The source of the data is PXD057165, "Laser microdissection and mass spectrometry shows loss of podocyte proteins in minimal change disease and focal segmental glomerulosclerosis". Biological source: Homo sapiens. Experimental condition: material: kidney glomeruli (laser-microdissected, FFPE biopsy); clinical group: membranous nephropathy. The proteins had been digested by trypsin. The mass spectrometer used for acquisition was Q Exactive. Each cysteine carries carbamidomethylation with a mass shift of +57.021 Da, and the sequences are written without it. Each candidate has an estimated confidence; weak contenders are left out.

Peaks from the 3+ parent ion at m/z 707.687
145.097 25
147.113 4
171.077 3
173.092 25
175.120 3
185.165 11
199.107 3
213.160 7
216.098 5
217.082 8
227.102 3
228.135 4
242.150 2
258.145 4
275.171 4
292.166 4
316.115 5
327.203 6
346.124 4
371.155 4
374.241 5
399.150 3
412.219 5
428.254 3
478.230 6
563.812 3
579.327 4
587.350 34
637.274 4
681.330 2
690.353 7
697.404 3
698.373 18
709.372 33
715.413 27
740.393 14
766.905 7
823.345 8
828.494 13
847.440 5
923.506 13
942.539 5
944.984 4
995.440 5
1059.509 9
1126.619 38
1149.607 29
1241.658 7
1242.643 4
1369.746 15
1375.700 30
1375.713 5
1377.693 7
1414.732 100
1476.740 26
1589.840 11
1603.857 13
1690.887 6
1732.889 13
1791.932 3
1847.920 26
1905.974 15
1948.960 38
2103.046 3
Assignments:
| m/z | ion |
|---|---|
| 147.113 | y1 |
| 275.171 | y2 |
| 374.241 | y3 |
| 587.350 | y5 |
| 715.413 | y6 |
| 828.494 | y7 |
| 942.539 | y8 |
| 1126.619 | y10 |
| 563.812 | y10++ |
| 1241.658 | y11 |
| 1369.746 | y12 |
| 766.905 | y13++ |
| 1603.857 | y14 |
| 1732.889 | y15 |
| 1847.920 | y16 |
| 1948.960 | y17 |
| 173.092 | b2 |
| 995.440 | b9 |
| 258.145 | y2-NH3 |
| 698.373 | y6-NH3 |
| 371.155 | b4-H2O |
| 145.097 | a2 |
| 217.082 | internal TD |
| 228.135 | internal NL |
| 242.150 | internal LQ |
| 292.166 | internal YK |
| 316.115 | internal DEA |
| 346.124 | internal TDE |
| 412.219 | internal PSNL |
| 478.230 | internal AYKD |
Interpretation: TATDEAYKDPSNLQGK(fo)VQK (90%)
Mods: formylation on K16
Theoretical neutral mass: 2120.0386 Da
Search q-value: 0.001
Measured neutral mass: 2120.039 Da
Residues whose order the peaks leave open: T1-A2, P10-S11, G15-K16